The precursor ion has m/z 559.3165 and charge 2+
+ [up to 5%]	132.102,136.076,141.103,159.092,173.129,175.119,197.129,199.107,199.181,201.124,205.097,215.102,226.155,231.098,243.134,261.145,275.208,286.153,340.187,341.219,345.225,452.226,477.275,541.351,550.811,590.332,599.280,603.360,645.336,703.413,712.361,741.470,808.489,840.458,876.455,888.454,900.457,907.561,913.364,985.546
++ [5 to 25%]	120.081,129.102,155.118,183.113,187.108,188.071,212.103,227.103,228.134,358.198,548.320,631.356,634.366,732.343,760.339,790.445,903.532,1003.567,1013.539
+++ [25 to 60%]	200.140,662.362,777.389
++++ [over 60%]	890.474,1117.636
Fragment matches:
ion	m/z
y7	903.532
y6	790.445
a2	187.108
y1-H2O	129.102
y4	590.332
b2	215.102
y5	703.413
imm(W)	159.092
y2	275.208
Possible peptides:
1. DVISIWEKK - good
PTMs: none
Elemental formula: C52H84N12O15
Error: +0.5 ppm
Cleavages seen: 5 of 8
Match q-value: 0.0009
From protein: Golgin subfamily A member 4 (GOLGA4, Q13439)
Position in protein: 1042-1050
Protein's organism: Homo sapiens
Measured neutral mass: 1116.618 Da
Residues whose order the peaks leave open: D1-V2, W6-E7
Likely also present: NIIDNPYLR [z=2] - y1 175.119, b2 228.134, b3 341.219, y4 548.320, y5 662.362, y6 777.389, y7 890.474

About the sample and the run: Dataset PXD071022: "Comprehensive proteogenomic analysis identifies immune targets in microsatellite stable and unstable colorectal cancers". The sample is from Homo sapiens. Conditions of this sample: material: primary tumor tissue (colon); clinical group: colorectal adenocarcinoma; extract: HLA class I peptides (W6/32 immunoprecipitation). The peptides under study were measured in the absence of a protease digestion step. Recorded on Orbitrap Ascend.